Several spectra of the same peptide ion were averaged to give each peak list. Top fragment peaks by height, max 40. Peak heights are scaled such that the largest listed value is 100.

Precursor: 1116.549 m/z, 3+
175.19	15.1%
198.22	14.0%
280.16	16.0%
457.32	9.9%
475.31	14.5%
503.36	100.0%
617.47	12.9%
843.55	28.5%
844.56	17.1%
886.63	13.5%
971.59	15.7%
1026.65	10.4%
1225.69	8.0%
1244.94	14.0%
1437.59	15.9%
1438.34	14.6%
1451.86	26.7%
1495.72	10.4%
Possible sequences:
#1 NTVC(+57.02)FIEFEDVNAATSVHQTLQGAVIPSSGR - weak
Interpreted peaks: y1 +R = 175.19, y5 = 503.36, y9 = 843.55, y10 +Q = 971.59, y27++ = 1437.59, b4 = 475.31, b2-H2O = 198.22, b4-H2O = 457.32, b22-NH3++ = 1244.94, y9 13C = 844.56

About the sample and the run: The sample is from Zea mays. Ion dissociation was performed by HCD. Fragments were measured at unit resolution, so match them within 0.5 m/z.